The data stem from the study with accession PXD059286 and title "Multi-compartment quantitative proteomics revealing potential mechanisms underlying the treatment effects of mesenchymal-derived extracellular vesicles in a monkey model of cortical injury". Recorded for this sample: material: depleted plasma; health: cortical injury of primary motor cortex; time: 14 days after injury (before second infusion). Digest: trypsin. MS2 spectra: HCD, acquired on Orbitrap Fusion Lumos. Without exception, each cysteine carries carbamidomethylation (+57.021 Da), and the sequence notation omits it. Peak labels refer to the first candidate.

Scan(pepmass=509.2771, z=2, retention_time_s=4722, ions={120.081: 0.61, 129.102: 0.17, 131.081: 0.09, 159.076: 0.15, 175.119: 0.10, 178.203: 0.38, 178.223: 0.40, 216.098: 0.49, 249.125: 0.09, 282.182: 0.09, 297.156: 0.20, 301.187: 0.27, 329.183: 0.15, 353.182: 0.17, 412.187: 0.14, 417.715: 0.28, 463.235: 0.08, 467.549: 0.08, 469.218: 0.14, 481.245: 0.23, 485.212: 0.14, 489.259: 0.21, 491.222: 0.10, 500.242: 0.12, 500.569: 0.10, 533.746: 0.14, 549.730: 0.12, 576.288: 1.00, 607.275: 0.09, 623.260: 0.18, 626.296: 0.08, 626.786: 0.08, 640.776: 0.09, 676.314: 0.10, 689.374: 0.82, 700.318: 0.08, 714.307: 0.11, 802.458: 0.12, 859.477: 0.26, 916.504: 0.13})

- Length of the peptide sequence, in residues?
  A total of 10 residues.

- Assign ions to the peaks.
  175.12 -> y1 +R | 489.26 -> y4 +GWA | 576.29 -> y5 +S | 689.37 -> y6 +L | 802.46 -> y7 +L | 859.48 -> y8 +G | 916.50 -> y9 +G | 159.08 -> b2 +TG | 216.10 -> b3 +G | 329.18 -> b4 +L | 131.08 -> a2 | 301.19 -> a4

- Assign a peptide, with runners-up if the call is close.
  TGGLLSGWAR
Reliability: confident, 99%
Other candidates: none in contention

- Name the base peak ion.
  The m/z 576.288 peak is y5, meaning the last 5 residues (SGWAR), charge 1+.